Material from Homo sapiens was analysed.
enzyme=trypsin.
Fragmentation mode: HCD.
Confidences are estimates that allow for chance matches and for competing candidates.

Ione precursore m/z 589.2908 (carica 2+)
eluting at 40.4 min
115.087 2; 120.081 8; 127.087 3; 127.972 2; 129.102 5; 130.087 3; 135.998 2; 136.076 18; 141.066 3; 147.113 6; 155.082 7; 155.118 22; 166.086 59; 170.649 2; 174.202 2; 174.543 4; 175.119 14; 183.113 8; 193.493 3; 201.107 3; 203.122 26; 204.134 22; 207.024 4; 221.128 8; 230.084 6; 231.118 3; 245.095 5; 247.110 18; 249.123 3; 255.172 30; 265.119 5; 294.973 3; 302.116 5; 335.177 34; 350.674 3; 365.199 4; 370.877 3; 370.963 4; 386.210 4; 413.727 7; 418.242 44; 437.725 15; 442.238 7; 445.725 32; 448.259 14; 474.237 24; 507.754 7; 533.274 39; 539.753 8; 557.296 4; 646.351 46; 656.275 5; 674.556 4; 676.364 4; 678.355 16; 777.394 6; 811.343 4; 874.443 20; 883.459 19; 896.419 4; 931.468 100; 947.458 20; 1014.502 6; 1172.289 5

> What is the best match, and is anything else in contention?
VM[Oxidation]GPMLDAATR, probability 99%

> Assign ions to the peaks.
175.119,y1
183.113,b2-CH4SO
247.110,b2
302.116,internal M[Oxidation]GP
418.242,y4
437.725,y8(2+)
507.754,y10-CH4SO(2+)
533.274,y5
539.753,y10(2+)
646.351,y6
777.394,y7
874.443,y8
931.468,y9
1014.502,y10-CH4SO